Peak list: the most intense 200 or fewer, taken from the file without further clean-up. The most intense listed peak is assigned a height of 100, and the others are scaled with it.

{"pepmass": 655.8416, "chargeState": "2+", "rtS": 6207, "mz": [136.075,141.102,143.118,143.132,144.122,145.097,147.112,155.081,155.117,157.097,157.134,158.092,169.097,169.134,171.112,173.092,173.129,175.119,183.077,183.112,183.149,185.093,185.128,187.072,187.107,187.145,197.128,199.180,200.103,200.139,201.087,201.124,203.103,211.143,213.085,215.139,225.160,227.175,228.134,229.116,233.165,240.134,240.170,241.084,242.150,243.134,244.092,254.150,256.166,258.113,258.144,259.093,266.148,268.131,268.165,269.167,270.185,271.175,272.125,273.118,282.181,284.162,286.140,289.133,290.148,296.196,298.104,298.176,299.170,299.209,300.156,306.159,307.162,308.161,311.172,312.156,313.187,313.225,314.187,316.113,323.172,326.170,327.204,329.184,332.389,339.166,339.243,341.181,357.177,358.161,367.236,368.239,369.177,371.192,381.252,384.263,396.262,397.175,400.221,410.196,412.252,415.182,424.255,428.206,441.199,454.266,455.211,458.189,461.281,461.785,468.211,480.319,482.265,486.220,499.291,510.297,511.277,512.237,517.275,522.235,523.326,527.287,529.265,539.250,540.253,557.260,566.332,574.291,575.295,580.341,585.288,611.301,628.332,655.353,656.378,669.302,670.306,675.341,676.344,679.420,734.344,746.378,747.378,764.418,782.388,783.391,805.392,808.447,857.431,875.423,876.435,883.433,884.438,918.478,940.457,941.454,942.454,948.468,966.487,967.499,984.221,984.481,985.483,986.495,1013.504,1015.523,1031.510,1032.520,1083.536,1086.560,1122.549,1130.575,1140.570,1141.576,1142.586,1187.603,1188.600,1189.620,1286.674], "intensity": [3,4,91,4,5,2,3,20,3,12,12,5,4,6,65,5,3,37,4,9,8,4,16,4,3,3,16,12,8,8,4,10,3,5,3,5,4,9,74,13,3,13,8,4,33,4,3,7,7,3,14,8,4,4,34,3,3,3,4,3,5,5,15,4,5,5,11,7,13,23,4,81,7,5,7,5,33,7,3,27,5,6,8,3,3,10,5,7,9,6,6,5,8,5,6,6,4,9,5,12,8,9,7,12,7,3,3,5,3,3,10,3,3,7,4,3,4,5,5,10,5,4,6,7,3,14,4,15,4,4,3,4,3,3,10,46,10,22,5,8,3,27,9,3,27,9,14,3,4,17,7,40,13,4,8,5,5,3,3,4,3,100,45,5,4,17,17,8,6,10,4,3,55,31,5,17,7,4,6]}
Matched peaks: 175.119 [y(1) +R], 306.159 [y(2) +M], 522.235 [y(4) +TD], 669.302 [y(5) +F], 782.388 [y(6) +I], 883.433 [y(7) +T], 984.481 [y(8) +T], 1140.570 [y(10) +GV], 171.112 [b(2) +AV], 228.134 [b(3) +G], 327.204 [b(4) +V], 158.092 [y(1)-NH3], 289.133 [y(2)-NH3], 143.118 [a(2)], 200.139 [a(3)], 299.209 [a(4)], 157.097 [int. VG], 173.129 [int. VT-CO], 183.112 [int. VT-H2O], 185.093 [int. TT-H2O], 187.145 [int. TI-CO], 197.128 [int. TI-H2O], 201.124 [int. VT], 203.103 [int. TT], 215.139 [int. TI], 240.134 [int. GVT-H2O], 256.166 [int. VGV], 258.144 [int. GVT], 144.122 [a(2) isotope], 307.162 [y(2) isotope], 670.306 [y(5) isotope], 783.391 [y(6) isotope], 884.438 [y(7) isotope], 985.483 [y(8) isotope], 986.495 [y(8) 2nd isotope], 1141.576 [y(10) isotope], 1142.586 [y(10) 2nd isotope]
Best candidate: AVGVTTIFTDMR (high)
Formula: C57H95N15O18S; Precursor error: -1.0 ppm; Intensity explained: 47%; Protein match: HAD-superfamily hydrolase, subfamily IA (Rmet_0110, Q1LS80); Residues: 209-220; Taxon: Cupriavidus metallidurans

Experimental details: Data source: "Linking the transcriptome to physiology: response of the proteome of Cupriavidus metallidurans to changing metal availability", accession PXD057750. The sample was sourced from Cupriavidus metallidurans CH34. Sample conditions: medium: Tris-buffered mineral salt medium with sodium gluconate. enzyme=trypsin. Setup: Orbitrap Exploris 480, HCD.